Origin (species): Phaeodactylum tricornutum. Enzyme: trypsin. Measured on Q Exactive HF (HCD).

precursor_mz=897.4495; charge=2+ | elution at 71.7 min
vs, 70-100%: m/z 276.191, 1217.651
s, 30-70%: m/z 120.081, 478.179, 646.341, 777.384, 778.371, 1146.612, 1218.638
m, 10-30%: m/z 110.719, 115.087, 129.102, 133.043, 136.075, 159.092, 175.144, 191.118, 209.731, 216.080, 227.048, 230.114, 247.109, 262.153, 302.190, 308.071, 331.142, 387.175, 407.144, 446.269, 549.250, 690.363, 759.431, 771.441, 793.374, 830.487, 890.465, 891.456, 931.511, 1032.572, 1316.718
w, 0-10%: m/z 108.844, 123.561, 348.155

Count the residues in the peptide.
It has 17 residues.

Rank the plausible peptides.
- AVC(cam)M(ox)VANTTAIAEALSR (confidence 0.99)

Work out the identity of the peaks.
y(2) 262.15
y(4) 446.27
y(6) 646.34
y(7) 759.43
y(8) 830.49
y(9) 931.51
y(10) 1032.57
y(11) 1146.61
y(12) 1217.65
y(13) 1316.72
b(3) 331.14
b(4) 478.18
internal-VC(cam)M(ox) 407.14
Imm-C(cam) 133.04

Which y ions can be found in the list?
y2, y4, y6, y7, y8, y9, y10, y11, y12 and y13.

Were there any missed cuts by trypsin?
No site was missed.

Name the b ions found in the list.
b3 and b4.